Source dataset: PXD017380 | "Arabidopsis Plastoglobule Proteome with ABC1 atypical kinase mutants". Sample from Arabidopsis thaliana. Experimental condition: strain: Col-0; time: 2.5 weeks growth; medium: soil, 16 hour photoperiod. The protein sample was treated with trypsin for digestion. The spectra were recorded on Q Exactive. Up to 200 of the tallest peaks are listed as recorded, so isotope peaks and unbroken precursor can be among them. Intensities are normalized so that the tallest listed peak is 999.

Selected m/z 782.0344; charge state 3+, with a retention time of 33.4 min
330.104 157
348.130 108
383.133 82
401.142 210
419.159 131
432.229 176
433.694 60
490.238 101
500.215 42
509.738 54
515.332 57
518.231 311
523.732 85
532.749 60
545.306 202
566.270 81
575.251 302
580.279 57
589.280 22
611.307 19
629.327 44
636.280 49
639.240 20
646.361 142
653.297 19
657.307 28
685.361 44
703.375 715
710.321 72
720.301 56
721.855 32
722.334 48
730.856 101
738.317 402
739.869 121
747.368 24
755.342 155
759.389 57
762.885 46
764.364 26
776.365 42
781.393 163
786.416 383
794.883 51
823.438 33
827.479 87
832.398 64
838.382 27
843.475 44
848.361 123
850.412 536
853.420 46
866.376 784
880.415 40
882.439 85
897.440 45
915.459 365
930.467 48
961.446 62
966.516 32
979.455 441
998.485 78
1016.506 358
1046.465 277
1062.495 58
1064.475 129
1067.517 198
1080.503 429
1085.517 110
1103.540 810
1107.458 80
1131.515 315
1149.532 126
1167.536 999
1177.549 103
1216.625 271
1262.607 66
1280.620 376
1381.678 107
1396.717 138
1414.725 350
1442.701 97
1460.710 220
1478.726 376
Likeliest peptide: M[Dioxidation]PSAVGYQPTLSTEM[Oxidation]GTLQER
Reliability: 90%
Molecular formula: C97H158N26O37S2 | Calculated mass: 2343.0723 Da | Precursor error: +3.9 ppm | Backbone bonds with an ion: 14 of 20 | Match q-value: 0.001 | From protein: ATP synthase subunit beta, chloroplastic (atpB, P19366) | Measured neutral mass: 2343.081 Da | Order not shown by the fragments: M1-A4, L18-R21
Peak assignments:
| m/z | ion |
|---|---|
| 419.159 | b4 |
| 490.238 | a5 |
| 500.215 | b5-H2O |
| 518.231 | b5 |
| 545.306 | y4 |
| 575.251 | b6 |
| 629.327 | y5-NH3 |
| 646.361 | y5 |
| 685.361 | y6-H2O |
| 703.375 | y6 |
| 710.321 | a7 |
| 720.301 | b7-H2O |
| 730.856 | y13-H2O^2 |
| 738.317 | b7 |
| 739.869 | y13^2 |
| 776.365 | precursor-NH3^3 |
| 786.416 | y7-CH4SO |
| 794.883 | y14-H2O^2 |
| 832.398 | y7-H2O |
| 838.382 | a8 |
| 848.361 | b8-H2O |
| 850.412 | y7 |
| 866.376 | b8 |
| 915.459 | y8-CH4SO |
| 961.446 | y8-H2O |
| 979.455 | y8 |
| 1016.506 | y9-CH4SO |
| 1046.465 | b10-H2O |
| 1062.495 | y9-H2O |
| 1064.475 | b10 |
| 1080.503 | y9 |
| 1103.540 | y10-CH4SO |
| 1149.532 | y10-H2O |
| 1167.536 | y10 |
| 1177.549 | b11 |
| 1216.625 | y11-CH4SO |
| 1262.607 | y11-H2O |
| 1280.620 | y11 |
| 1381.678 | y12 |
| 1414.725 | y13-CH4SO |
| 1460.710 | y13-H2O |
| 1478.726 | y13 |